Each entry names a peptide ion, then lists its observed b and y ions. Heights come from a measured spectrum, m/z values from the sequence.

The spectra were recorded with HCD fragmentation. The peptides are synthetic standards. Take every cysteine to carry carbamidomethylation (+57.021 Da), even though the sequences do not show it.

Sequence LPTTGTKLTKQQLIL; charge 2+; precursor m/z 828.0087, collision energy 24
{211.144, 3} b2
{245.186, 1} y2
{312.192, 3} b3
{413.239, 2} b4
{571.309, 1} b6
{585.348, 1} b11 2+
{614.387, 2} y5
{649.377, 13} b12 2+
{672.417, 3} y12 2+
{699.404, 3} b7
{705.919, 53} b13 2+
{722.940, 4} y13 2+
{742.482, 1} y6
{762.461, 100} b14 2+
{771.467, 12} y14 2+
{812.488, 4} b8
{843.530, 2} y7
{913.535, 4} b9
{956.614, 2} y8
{1041.630, 2} b10
{1169.689, 2} b11
{1242.778, 2} y11
{1297.747, 3} b12
{1343.826, 2} y12
{1410.832, 2} b13
{1444.873, 2} y13

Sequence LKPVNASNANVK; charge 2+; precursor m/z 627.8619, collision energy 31
{147.113, 4} y1
{242.186, 20} b2
{246.181, 2} y2
{339.239, 1} b3
{360.224, 3} y3
{409.212, 1} y8 2+
{431.261, 3} y4
{458.746, 1} y9 2+
{507.272, 74} y10 2+
{545.304, 4} y5
{571.320, 13} y11 2+
{632.336, 12} y6
{703.373, 12} y7
{817.416, 53} y8
{895.500, 1} b9
{916.485, 15} y9
{1009.543, 2} b10
{1013.537, 100} y10
{1108.611, 1} b11

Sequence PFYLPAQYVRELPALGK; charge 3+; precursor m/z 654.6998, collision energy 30
{147.113, 8} y1
{204.134, 15} y2
{245.128, 42} b2
{317.218, 6} y3
{408.192, 36} b3
{485.308, 13} y5
{521.276, 7} b4
{637.367, 2} y11 2+
{672.885, 3} y12 2+
{682.854, 2} b11 2+
{721.412, 100} y13 2+
{777.954, 28} y14 2+
{823.440, 2} b14 2+
{859.485, 47} y15 2+
{933.020, 21} y16 2+
{1441.816, 6} y13

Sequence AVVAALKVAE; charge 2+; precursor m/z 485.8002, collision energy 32
{148.060, 13} y1
{171.113, 100} b2
{219.098, 7} y2
{270.181, 27} b3
{280.176, 1} y5 2+
{315.695, 1} y6 2+
{318.166, 2} y3
{341.218, 8} b4
{351.213, 1} y7 2+
{400.747, 2} y8 2+
{446.261, 18} y4
{525.340, 2} b6
{559.345, 12} y5
{630.382, 23} y6
{653.434, 7} b7
{701.419, 24} y7
{752.503, 2} b8
{800.488, 11} y8
{823.540, 1} b9
{899.556, 1} y9

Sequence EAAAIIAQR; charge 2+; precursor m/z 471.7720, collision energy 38
{175.119, 39} y1
{201.087, 35} b2
{244.153, 1} y4 2+
{272.124, 20} b3
{300.695, 1} y5 2+
{303.178, 10} y2
{343.161, 6} b4
{374.215, 56} y3
{456.245, 1} b5
{487.299, 100} y4
{600.383, 46} y5
{671.420, 29} y6
{742.457, 24} y7
{813.494, 3} y8

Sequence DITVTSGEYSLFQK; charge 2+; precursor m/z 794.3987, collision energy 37
{147.113, 18} y1
{229.118, 100} b2
{275.171, 29} y2
{330.166, 72} b3
{422.240, 64} y3
{429.234, 4} b4
{530.282, 4} b5
{535.324, 26} y4
{622.356, 36} y5
{785.419, 27} y6
{914.462, 8} y7
{971.483, 26} y8
{1058.515, 32} y9
{1159.563, 49} y10

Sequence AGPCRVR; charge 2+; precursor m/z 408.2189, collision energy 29
{129.066, 16} b2
{175.119, 100} y1
{274.187, 11} y2
{344.190, 69} y5 2+
{372.700, 84} y6 2+
{542.250, 17} b5
{641.319, 12} b6

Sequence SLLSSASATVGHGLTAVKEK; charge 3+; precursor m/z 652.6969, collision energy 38
{147.113, 13} y1
{201.123, 100} b2
{276.155, 21} y2
{314.207, 11} b3
{401.239, 3} b4
{404.250, 24} y3
{491.788, 5} y9 2+
{503.319, 9} y4
{520.298, 5} y10 2+
{569.833, 5} y11 2+
{574.356, 9} y5
{620.356, 9} y12 2+
{655.875, 5} y13 2+
{675.404, 11} y6
{699.391, 12} y14 2+
{734.910, 5} y15 2+
{778.426, 9} y16 2+
{788.488, 3} y7
{821.942, 12} y17 2+
{845.509, 25} y8
{878.484, 5} y18 2+
{974.515, 1} b11
{982.568, 12} y9
{1039.589, 34} y10
{1138.658, 11} y11
{1239.706, 12} y12
{1310.743, 5} y13
{1397.775, 3} y14

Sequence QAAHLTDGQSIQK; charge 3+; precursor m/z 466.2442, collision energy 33
{147.113, 83} y1
{200.103, 9} b2
{275.171, 42} y2
{388.201, 9} y7 2+
{388.255, 22} y3
{408.199, 14} b4
{438.725, 12} y8 2+
{475.287, 100} y4
{521.283, 10} b5
{563.796, 12} y10 2+
{603.346, 15} y5
{634.833, 12} y12 2+
{660.367, 40} y6
{775.394, 50} y7
{794.379, 26} b8
{876.442, 37} y8